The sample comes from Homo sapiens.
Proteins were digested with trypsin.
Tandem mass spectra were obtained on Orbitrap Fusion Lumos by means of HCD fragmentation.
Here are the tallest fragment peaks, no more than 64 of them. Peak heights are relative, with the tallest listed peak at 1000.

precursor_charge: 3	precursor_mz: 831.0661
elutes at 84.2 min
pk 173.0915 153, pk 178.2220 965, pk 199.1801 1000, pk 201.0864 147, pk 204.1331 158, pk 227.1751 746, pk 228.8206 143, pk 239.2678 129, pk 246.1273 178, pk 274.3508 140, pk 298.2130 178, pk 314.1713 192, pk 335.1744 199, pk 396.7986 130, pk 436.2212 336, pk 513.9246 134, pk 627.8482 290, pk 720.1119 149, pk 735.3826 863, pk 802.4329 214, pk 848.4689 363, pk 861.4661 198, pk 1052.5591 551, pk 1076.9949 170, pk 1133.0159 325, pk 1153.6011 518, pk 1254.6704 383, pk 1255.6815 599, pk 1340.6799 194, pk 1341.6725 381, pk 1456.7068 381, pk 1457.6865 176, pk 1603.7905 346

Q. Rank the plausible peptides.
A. LLAEMDSQFDSTTGFLGK[GG]TMGK
Conf.: 0.99

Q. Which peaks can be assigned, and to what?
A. 204.1331 = y2 | 335.1744 = y3 | 436.2212 = y4 | 735.3826 = y6 | 848.4689 = y7 | 1052.5591 = y9 | 1153.6011 = y10 | 1254.6704 = y11 | 1341.6725 = y12 | 1456.7068 = y13 | 1603.7905 = y14 | 1133.0159 = y20^2 | 227.1751 = b2 | 298.2130 = b3 | 199.1801 = a2 | 173.0915 = internal AE-28 | 201.0864 = internal AE | 314.1713 = internal LAE

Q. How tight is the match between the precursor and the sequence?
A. theoretical_mz=831.0663; error=-0.2 ppm.

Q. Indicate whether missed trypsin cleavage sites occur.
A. Zero.